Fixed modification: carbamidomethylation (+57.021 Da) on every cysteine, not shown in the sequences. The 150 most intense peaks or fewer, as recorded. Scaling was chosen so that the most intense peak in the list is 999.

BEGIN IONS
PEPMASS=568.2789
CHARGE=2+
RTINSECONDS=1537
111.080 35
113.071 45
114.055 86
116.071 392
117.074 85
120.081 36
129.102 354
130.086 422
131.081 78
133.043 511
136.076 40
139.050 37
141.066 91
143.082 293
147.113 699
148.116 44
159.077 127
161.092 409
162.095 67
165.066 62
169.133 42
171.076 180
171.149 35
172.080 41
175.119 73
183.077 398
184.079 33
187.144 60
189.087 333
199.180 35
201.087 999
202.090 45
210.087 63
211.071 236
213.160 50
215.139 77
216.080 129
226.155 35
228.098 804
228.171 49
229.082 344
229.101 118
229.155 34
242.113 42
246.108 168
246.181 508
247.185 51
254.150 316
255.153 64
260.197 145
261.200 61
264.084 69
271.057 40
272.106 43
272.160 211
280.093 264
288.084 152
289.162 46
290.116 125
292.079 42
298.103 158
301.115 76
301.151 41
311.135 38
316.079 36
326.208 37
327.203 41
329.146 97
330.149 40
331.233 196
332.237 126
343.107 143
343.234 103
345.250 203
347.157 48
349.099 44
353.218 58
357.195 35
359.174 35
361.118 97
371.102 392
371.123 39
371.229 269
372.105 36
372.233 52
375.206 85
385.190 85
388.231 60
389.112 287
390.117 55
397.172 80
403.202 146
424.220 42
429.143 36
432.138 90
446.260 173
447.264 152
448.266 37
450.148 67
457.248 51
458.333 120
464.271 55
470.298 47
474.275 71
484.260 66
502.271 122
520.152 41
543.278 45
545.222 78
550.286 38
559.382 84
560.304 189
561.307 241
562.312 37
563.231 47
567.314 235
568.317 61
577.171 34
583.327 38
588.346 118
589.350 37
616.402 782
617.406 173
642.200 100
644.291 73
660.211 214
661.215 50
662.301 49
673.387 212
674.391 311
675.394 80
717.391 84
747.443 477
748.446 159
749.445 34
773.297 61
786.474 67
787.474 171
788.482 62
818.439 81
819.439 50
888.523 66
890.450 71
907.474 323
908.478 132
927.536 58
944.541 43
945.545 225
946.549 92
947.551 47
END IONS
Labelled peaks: a_1 114.06, y_1-18 129.10, y_1-17 130.09, Imm-C(cam) 133.04, y_1 147.11, y_1 isotope 148.12, a_2 201.09, a_2 isotope 202.09, b_2-18 211.07, y_2-18 228.17, b_2 229.08, y_2-17 229.16, y_2 246.18, y_2 isotope 247.19, int(GTL-18) 254.15, int(GTL-18) isotope 255.15, int(MGT-18) 272.11, int(GTL) 272.16, int(MGT) 290.12, y_3 345.25, int(CMG) 349.10, a_3 361.12, b_3-18 371.10, int(GTLV) 371.23, b_3-18 isotope 372.11, int(GTLV) isotope 372.23, b_3 389.11, b_3 isotope 390.12, int(MGTL) 403.20, int(CMGT) 450.15, y_4 458.33, b_4 520.15, y_5 559.38, b_5 577.17, y_6 616.40, y_6 isotope 617.41, b_6-18 660.21, b_6-18 isotope 661.22, y_7 747.44, y_7 isotope 748.45, y_7 2nd isotope 749.45, b_7-18 773.30, y_8-17 890.45, y_8 907.47, y_8 isotope 908.48
Leading candidate: (+26)-DSCMGTLVVK (0.90)
Monoisotopic mass: 1134.5413 Da
Precursor mass error: +1.7 ppm
Bonds covered: 8 of 9
From protein: Complement C3 (C3, Q2UVX4)
Position in protein: 555-564
Taxon: Bos taurus
Measured neutral mass: 1134.543 Da

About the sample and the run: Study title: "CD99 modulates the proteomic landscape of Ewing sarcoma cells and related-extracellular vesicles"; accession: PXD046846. Sample from Homo sapiens. Conditions of this sample: strain: TC-71; material: extracellular vesicles from cell culture medium; health: Ewing sarcoma; medium: IMDM with 10% vesicle-depleted fetal bovine serum; time: 24 h conditioning; extract: RIPA lysate, tryptic digest. enzyme=trypsin. Acquired on Q Exactive.